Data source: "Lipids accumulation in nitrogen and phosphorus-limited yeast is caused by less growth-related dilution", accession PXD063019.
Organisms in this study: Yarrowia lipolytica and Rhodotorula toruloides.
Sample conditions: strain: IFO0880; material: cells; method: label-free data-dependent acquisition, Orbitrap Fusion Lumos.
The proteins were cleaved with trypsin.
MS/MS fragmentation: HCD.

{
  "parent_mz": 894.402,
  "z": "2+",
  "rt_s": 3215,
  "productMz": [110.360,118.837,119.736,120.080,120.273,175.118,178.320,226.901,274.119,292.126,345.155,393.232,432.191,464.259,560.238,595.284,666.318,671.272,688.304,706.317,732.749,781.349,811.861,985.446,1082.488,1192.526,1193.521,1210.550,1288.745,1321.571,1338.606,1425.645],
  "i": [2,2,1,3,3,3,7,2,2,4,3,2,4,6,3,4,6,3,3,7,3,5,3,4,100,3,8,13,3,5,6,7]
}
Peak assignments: y1 = 175.118 | y3 = 393.232 | y4 = 464.259 | y6 = 666.318 | y7 = 781.349 | y9 = 985.446 | y10 = 1082.488 | y11 = 1210.550 | y12 = 1338.606 | y13 = 1425.645 | b3 = 292.126 | b7 = 706.317 | y11-H2O = 1192.526 | y11-NH3 = 1193.521 | y12-NH3 = 1321.571 | y16-H2O 2+ = 811.861 | b3-H2O = 274.119 | b4-H2O = 345.155 | b5-H2O = 432.191 | b6-H2O = 560.238 | b7-H2O = 688.304 | imm. F = 120.080
Call: FGSASQQPGFDSDAFAR 99%
Modified residues: none; Monoisotopic mass: 1786.7911 Da; Share of listed intensity explained: 88%; Backbone bonds with an ion: 11 of 16; Order not shown by the fragments: F1-S3, G9-F10, S12-D13, F15-A16